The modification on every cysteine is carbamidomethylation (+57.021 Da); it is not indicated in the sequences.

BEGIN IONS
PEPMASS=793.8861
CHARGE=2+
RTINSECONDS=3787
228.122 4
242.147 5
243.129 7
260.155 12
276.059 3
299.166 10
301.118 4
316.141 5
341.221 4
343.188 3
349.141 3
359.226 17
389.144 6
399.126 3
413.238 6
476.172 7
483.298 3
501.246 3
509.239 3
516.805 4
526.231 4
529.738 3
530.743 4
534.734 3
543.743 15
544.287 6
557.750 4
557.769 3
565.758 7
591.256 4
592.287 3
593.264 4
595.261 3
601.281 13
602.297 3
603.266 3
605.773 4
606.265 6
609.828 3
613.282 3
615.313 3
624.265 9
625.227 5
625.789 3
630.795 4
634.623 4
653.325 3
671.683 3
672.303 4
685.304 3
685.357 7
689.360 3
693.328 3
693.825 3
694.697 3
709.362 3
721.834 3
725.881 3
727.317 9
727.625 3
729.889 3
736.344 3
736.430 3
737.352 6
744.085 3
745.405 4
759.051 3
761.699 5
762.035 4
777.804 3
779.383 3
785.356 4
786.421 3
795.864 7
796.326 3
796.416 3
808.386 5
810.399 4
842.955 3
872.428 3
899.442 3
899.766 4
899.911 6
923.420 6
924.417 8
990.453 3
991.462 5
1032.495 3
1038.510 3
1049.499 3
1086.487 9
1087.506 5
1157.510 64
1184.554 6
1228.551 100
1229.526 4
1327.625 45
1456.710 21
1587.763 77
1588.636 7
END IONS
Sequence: GSNLHDLADYAAVQI
Certainty: near certain, 99%
Mods: none
Monoisotopic mass: 1585.7736 Da
Precursor mass error: -10.1 ppm
Matched intensity: 45%
Bond coverage: 9 of 14
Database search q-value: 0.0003
Order not fixed by the main ion series: G1-H5, Q14-I15
Assignments: y(2) +QI (260.155), y(3) +V (359.226), y(7) (779.383), b(5) (509.239), b(6) +D (624.265), b(7) +L (737.352), b(8) +A (808.386), b(9) +D (923.420), b(10) +Y (1086.487), b(10)++ (543.743), b(11) +A (1157.510), b(12) +A (1228.551), b(13) +V (1327.625), y(2)-H2O (242.147), y(2)-NH3 (243.129), y(4)-NH3 (413.238), b(6)-H2O (606.265), b(10)-H2O++ (534.734), b(12)-H2O++ (605.773), a(7) (709.362), b(9) isotope (924.417)

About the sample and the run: The protein sample was treated with trypsin for digestion.